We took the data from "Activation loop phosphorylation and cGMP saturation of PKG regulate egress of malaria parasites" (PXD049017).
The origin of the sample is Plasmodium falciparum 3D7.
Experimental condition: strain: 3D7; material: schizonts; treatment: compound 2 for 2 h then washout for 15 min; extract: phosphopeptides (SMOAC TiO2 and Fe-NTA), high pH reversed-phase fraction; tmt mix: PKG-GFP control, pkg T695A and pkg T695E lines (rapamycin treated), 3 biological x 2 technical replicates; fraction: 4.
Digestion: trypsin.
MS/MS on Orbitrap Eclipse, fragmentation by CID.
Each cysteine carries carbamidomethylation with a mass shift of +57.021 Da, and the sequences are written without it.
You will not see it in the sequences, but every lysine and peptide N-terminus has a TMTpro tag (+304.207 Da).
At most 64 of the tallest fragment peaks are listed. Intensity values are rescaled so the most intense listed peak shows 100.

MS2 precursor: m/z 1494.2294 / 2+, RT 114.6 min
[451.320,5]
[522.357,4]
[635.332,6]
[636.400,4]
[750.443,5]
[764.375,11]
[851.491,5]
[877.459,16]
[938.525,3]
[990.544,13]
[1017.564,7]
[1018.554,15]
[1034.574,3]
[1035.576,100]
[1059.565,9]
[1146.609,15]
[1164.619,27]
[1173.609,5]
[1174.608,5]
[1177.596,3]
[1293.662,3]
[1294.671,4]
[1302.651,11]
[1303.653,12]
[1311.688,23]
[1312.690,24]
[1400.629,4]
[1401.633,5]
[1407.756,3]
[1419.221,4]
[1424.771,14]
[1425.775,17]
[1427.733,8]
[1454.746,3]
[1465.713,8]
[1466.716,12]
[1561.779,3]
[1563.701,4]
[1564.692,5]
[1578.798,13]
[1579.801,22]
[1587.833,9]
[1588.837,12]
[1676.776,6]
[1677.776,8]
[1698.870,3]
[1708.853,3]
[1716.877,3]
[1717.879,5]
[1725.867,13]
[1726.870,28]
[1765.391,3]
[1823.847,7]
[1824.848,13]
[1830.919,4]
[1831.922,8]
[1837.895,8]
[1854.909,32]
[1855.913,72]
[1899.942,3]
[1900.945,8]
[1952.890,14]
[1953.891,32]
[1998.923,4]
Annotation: 451.320 = y1; 522.357 = y2; 636.400 = y3; 750.443 = y4; 851.491 = y5; 938.525 = y6; 1035.576 = y7; 1164.619 = y8; 1311.688 = y9; 1424.771 = y10; 1587.833 = y11; 1716.877 = y12; 1830.919 = y13; 635.332 = b3; 764.375 = b4; 877.459 = b5; 990.544 = b6; 1400.629 = b9; 1563.701 = b10; 1676.776 = b11; 1823.847 = b12; 1952.890 = b13; 1017.564 = y7-H2O; 1018.554 = y7-NH3; 1146.609 = y8-H2O; 1294.671 = y9-NH3; 1407.756 = y10-NH3; 1698.870 = y12-H2O; 1899.942 = y14-H3PO4; 1059.565 = b7-H3PO4; 1173.609 = b8-H3PO4; 1302.651 = b9-H3PO4; 1465.713 = b10-H3PO4; 1578.798 = b11-H3PO4; 1725.867 = b12-H3PO4; 1854.909 = b13-H3PO4; 1174.608 = b8-H3PO4 iso1; 1303.653 = b9-H3PO4 iso1; 1312.690 = y9 iso1; 1401.633 = b9 iso1; 1425.775 = y10 iso1; 1466.716 = b10-H3PO4 iso1; 1564.692 = b10 iso1; 1579.801 = b11-H3PO4 iso1; 1588.837 = y11 iso1; 1677.776 = b11 iso1; 1717.879 = y12 iso1; 1824.848 = b12 iso1; 1831.922 = y13 iso1; 1953.891 = b13 iso1
Call: SNEELLS(ph)NEYLFEPSTNNAK
Est. probability: 0.99
Next best: nothing close
Modified residues: phosphorylation on S7; Calculated monoisotopic mass: 2986.4458 Da; Precursor error: -0.5 ppm; Intensity explained: 80%; Bond coverage: 17 of 19; Neutral mass: 2986.444 Da